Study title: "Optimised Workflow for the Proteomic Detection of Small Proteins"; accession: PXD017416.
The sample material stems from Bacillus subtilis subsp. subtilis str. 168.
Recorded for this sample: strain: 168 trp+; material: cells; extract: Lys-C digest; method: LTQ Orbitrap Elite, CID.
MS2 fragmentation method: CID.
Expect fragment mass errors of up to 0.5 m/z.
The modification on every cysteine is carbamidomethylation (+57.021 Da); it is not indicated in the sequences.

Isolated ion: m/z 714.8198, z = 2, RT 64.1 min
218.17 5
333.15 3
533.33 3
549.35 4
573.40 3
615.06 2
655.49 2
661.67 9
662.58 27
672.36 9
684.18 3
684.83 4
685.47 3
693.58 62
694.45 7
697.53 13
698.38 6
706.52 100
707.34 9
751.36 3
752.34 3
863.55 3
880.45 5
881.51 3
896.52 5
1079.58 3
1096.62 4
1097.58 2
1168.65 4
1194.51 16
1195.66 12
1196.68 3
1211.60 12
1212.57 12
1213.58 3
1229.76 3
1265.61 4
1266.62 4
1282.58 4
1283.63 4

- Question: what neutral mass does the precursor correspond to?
  The value is 1427.625 Da, the product of (m/z − 1.00728) and 2.

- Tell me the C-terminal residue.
  It is lysine (K).

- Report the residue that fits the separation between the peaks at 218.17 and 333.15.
  With a residue mass of 115.03, aspartate (D) matches the gap of 114.98.

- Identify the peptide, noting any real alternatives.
  [Carbamyl]-RFGEAFESEDAK
Confidence: good

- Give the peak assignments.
  218.17  y2
333.15  y3
533.33  b4
549.35  y5
751.36  b6
863.55  b7-17
880.45  b7
881.51  b7 13C
896.52  y8
1079.58  b9-17
1096.62  b9
1097.58  b9 13C
1194.51  b10-17
1195.66  b10-17 13C
1211.60  b10
1229.76  y11
1265.61  b11-17
1266.62  b11-17 13C
1282.58  b11
1283.63  b11 13C

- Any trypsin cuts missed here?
  Yes; the enzyme missed 1, after R1.

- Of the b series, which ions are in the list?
  b4, b6, b7, b9, b10 and b11.

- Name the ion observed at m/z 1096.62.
  Ion: b9. m/z: 1096.62. Corresponds to the first 9 residues (RFGEAFESE), charge 1+.

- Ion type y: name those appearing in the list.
  y2, y3, y5, y8 and y11.